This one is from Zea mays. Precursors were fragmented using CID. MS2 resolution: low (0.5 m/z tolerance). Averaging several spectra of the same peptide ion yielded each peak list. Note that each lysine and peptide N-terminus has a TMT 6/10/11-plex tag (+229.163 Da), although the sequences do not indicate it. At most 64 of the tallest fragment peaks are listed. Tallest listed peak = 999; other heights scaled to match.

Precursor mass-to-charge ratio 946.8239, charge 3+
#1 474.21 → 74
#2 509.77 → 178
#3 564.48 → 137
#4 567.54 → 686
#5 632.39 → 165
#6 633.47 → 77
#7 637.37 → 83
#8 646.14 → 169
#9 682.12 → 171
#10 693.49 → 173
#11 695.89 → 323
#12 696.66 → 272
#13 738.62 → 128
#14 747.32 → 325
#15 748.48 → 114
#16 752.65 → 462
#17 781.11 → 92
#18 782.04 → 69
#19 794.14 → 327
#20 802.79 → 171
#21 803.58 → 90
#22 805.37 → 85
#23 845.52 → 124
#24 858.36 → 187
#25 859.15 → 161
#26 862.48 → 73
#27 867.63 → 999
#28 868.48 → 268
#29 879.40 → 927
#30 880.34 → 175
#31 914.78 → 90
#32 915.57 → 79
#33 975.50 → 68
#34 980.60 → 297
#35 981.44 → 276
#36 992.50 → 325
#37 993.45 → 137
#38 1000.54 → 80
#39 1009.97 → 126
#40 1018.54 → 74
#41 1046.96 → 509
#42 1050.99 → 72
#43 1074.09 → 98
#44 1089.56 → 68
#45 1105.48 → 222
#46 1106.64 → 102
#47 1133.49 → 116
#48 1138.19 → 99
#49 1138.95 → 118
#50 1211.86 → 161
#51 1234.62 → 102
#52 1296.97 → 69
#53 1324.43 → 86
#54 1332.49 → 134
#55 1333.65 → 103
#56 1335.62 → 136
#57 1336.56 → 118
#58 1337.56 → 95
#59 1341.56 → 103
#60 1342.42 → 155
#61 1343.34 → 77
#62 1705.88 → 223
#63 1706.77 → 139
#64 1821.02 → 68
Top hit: TTTVDRDDSAVLTELLGEEFLER
How sure: 99%
Modified residues: only the fixed ones | Theoretical neutral mass: 2837.4497 Da | Cleavages seen: 14 of 22
Labelled peaks: 693.49 y5 | 879.40 y7 | 992.50 y8 | 1105.48 y9 | 1234.62 y10 | 1335.62 y11 | 1705.88 y15 | 1821.02 y16 | 1046.96 y18++ | 632.39 b4 | 747.32 b5 | 1018.54 b7 | 509.77 b7++ | 1133.49 b8 | 567.54 b8++ | 695.89 b11++ | 752.65 b12++ | 802.79 b13++ | 867.63 b14++ | 980.60 b16++ | 1138.19 b19++ | 1211.86 b20++ | 1332.49 b22++ | 805.37 y6-NH3 | 862.48 y7-NH3 | 975.50 y8-NH3 | 794.14 b13-H2O++ | 858.36 b14-H2O++ | 633.47 b4 13C | 748.48 b5 13C | 880.34 y7 13C | 993.45 y8 13C | 1106.64 y9 13C | 1336.56 y11 13C | 1706.77 y15 13C